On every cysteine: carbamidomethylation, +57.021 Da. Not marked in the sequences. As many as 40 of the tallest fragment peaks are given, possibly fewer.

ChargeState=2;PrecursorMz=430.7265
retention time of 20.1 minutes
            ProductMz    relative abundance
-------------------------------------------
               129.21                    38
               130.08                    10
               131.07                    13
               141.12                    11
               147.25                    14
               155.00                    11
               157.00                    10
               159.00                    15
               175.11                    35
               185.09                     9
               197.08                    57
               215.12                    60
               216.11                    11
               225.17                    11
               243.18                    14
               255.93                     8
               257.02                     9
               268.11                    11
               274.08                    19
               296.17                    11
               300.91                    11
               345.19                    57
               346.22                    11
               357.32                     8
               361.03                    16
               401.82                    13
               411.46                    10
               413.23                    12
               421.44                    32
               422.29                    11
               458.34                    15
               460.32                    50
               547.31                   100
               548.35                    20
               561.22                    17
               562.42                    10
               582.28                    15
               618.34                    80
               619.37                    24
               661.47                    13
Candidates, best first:
- ELASDAVR (99%)
Modifications: none | Molecular formula: C35H61N11O14 | Theoretical neutral mass: 859.4399 Da | Precursor mass error: -1.7 ppm | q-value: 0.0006 | Observed mass: 859.438 Da | Order taken from the database: E1-L2, A6-V7
Annotated peaks: 175.11 = y1 +R; 345.19 = y3 +AV; 460.32 = y4 +D; 547.31 = y5 +S; 618.34 = y6 +A; 243.18 = b2 +EL; 225.17 = b2-18; 296.17 = b3-18; 215.12 = a2; 274.08 = y2 or y5^2; 421.44 = precursor-18^2; 548.35 = y5 isotope; 619.37 = y6 isotope

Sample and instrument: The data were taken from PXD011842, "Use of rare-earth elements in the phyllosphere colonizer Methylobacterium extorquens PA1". Biological source: Methylorubrum extorquens PA1. Conditions of this sample: strain: PA1; material: bacterial cells. The protease here was trypsin. Acquisition: HCD on Orbitrap Fusion. Fragment m/z values are accurate only to about 0.5.